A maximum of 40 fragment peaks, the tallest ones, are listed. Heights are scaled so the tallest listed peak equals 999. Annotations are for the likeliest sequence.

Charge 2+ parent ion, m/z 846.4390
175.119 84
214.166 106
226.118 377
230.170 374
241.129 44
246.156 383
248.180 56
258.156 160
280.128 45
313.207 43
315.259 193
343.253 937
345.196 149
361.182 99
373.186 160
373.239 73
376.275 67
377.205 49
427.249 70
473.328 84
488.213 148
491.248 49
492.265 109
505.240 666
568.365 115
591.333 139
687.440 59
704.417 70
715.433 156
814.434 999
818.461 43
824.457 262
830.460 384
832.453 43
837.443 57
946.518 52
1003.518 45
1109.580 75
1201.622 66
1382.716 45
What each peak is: parent-CH4SO++ 814.434, y(2)+ 246.156, cleaved tag 230.170, y(3)+ 361.182, y(1)+ 175.119, b(2)-CH4SO+ 427.249, y(11)+ 1201.622, b(2)+ 491.248, b(1)+ 377.205, y(9)+ 1003.518, b(11)-CH4SO+ 1382.716
Possible peptides: {"[+229.1629]-M[+15.9949]NPTPLVAFDDAR": 0.90}
Mods: a TMT 6/10/11-plex tag on the N-terminus and oxidation on M1 | Precursor mass error: +4.9 ppm | Matched intensity: 32% | Bonds covered: 6 of 12 | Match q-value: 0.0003 | Measured neutral mass: 1690.863 Da

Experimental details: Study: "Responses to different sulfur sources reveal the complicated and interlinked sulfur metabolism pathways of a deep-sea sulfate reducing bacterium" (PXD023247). Source organism: Oceanidesulfovibrio marinus. The sample: run type: fraction series; strain: CS1; material: cells. Enzymatic digestion was performed using trypsin. Instrument used: Q Exactive Plus. Fragmentation used: HCD.